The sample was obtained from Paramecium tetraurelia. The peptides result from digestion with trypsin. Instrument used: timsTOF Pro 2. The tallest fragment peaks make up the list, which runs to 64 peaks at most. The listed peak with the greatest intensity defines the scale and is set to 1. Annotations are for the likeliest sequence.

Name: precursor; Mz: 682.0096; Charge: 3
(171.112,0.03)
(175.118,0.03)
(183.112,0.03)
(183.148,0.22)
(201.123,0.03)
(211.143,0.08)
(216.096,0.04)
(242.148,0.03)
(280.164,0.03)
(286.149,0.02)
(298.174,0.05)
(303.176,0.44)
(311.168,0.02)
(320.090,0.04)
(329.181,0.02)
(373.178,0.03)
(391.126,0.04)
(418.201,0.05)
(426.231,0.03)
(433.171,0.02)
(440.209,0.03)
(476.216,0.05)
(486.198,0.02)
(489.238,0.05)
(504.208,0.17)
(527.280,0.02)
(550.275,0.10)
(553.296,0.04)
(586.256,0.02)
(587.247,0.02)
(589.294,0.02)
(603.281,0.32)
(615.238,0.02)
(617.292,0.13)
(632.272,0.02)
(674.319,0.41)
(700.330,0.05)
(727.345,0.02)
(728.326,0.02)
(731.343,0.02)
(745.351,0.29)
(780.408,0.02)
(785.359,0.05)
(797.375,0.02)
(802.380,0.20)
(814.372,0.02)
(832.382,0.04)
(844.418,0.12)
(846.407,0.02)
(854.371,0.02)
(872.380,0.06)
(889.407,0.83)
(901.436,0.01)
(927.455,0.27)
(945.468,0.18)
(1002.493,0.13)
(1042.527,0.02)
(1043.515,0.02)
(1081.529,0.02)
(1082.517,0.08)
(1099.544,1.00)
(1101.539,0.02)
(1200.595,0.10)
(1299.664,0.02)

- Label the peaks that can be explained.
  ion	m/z
y1 +R	175.118
y2 +Q	303.176
y3 +D	418.201
y4 +A	489.238
y5 +N	603.281
y6 +A	674.319
y7 +Q	802.380
y8 +S	889.407
y9 +I	1002.493
y10 +P	1099.544
y10^2	550.275
y11 +T	1200.595
y12 +V	1299.664
b2 +IG	171.112
b4 +M[+15.9949]D	433.171
b5 +A	504.208
b6 +L	617.292
b7 +Q	745.351
b8 +V	844.418
b9 +T	945.468
b10 +P	1042.527
y2-17	286.149
y5-17	586.256
y8-17	872.380
y10-18	1081.529
y10-17	1082.517
b5-64	440.209
b5-18	486.198
b6-64	553.296
b7-18	727.345
b7-17	728.326
b9-18	927.455
a5	476.216
a6	589.294
internal VT-18	183.112
internal PI-28	183.148
internal VT	201.123
internal PI	211.143
internal SQ	216.096
internal LQ	242.148
internal VTP-18	280.164
internal VTP	298.174
internal QVT-18	311.168
internal GM[+15.9949]D	320.090
internal QVT	329.181
internal GM[+15.9949]DA	391.126
internal QVTP	426.231

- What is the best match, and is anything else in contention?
  IGM[+15.9949]DALQVTPISQANADQR (prob. 99%)

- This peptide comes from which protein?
  RNA helicase (GSPATT00013345001, A0D4B2), residues 619 to 637; number of other genes with the same peptide: 1.

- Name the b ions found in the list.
  b2, b4, b5, b6, b7, b8, b9 and b10.

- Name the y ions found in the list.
  y1, y2, y3, y4, y5, y6, y7, y8, y9, y10, y11 and y12.